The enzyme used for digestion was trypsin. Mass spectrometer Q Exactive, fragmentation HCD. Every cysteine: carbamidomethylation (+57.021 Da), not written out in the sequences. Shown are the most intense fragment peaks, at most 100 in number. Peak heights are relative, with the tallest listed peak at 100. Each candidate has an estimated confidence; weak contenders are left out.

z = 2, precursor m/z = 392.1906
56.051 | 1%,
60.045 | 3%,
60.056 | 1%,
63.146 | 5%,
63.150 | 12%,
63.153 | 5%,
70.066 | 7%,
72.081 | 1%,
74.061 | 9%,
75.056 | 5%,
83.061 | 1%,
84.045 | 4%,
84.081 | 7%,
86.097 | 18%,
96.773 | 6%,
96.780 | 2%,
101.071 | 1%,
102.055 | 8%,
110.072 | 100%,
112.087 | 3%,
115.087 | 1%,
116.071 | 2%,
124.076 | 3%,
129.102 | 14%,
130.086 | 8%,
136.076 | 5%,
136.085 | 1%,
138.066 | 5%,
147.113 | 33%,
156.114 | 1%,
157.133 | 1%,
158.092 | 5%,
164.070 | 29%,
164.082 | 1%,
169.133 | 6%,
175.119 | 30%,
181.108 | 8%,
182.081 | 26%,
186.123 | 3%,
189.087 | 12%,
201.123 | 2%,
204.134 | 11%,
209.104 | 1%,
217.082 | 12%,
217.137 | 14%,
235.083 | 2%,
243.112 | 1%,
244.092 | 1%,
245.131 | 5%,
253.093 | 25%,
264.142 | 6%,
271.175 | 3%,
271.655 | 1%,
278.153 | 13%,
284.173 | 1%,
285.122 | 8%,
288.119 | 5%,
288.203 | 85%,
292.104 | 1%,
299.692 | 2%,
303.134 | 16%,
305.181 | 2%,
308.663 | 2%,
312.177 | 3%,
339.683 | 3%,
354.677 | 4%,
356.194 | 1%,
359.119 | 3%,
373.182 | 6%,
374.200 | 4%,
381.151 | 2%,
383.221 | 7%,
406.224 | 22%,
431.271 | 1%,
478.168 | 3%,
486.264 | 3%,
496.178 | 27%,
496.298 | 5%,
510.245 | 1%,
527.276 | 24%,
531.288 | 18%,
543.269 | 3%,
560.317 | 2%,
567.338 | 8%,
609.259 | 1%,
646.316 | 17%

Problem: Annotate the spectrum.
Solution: 175.119 = y1 | 288.203 = y2 | 531.288 = y5 | 646.316 = y6 | 253.093 = b2 | 381.151 = b4 | 496.178 = b5 | 609.259 = b6 | 158.092 = y1-NH3 | 271.175 = y2-NH3 | 235.083 = b2-H2O | 292.104 = b3-H2O | 478.168 = b5-H2O | 244.092 = int DGA | 359.119 = int DGAD | 86.097 = immonium L/I | 110.072 = immonium H | 112.087 = immonium R-NH3

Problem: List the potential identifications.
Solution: HDGADIR
Estimated confidence: firm
Probable second peptide in the scan: RSELEEQKR/3 at m/z 392.21, with 373.182 = b3 | 431.271 = y3 | 486.264 = b4 | 560.317 = y4